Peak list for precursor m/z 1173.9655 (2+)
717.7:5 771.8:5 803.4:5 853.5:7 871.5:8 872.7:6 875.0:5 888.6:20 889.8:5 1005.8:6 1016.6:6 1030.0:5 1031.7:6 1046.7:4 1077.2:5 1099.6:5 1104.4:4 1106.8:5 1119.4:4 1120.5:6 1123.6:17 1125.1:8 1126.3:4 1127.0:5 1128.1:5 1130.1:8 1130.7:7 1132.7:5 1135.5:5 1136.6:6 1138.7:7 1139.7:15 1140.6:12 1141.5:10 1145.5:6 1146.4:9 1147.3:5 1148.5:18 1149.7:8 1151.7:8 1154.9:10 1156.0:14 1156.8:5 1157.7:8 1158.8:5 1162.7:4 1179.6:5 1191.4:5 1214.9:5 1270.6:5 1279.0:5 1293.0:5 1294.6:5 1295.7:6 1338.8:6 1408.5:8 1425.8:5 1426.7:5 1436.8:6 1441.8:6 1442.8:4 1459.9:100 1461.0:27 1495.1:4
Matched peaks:
- 803.4: y7+
- 1459.9: y14+
- 888.6: b8+
- 871.5: b8-NH3+
- 889.8: b8+ M+1
- 1461.0: y14+ M+1
Interpretation: NEDDEDAVPSNDGDAANNEAER
Posterior probability: 0.60
Alternative assignments: none in contention
Measured neutral mass: 2345.916 Da

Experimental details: Sample species: Selaginella moellendorffii. Recorded for this sample: run type: fraction series; material: green tissue; extract: native protein extract, size exclusion chromatography; fraction: SEC fraction 20. Enzymatic digestion was performed using trypsin. Instrument for these spectra: Orbitrap Fusion Lumos. Fragment masses are of low resolution, good to about 0.5 m/z.